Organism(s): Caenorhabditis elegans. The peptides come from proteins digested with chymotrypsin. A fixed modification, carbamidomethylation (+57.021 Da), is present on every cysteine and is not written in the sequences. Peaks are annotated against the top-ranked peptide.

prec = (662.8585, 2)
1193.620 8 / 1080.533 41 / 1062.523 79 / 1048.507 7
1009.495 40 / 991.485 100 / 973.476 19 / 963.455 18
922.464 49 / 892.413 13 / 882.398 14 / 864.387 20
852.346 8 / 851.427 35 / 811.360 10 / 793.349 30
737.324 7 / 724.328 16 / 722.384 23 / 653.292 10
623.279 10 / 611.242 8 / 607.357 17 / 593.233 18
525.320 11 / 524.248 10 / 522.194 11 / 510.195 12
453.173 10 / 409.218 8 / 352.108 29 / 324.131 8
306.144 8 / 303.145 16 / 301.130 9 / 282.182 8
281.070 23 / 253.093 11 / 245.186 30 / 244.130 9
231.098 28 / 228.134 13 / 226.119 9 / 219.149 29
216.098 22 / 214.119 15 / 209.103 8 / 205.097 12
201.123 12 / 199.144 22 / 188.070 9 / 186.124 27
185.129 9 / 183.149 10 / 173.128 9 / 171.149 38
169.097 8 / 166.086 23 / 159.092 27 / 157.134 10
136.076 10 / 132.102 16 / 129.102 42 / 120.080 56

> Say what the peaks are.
{"y1 +L": 132.102, "y2 +L": 245.186, "b2 +VV": 199.144, "b6": 607.357, "b7 +D": 722.384, "b8 +E": 851.427, "b9 +A": 922.464, "b10 +S": 1009.495, "b11 +A": 1080.533, "b12 +L": 1193.620, "b3-H2O": 282.182, "b10-H2O": 991.485, "b11-H2O": 1062.523, "a2": 171.149, "internal AHD": 324.131, "internal TVAH": 409.218, "internal AHDE": 453.173}

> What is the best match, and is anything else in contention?
VVTVAHDEASALL
Confidence: 0.99
Competing matches: n/a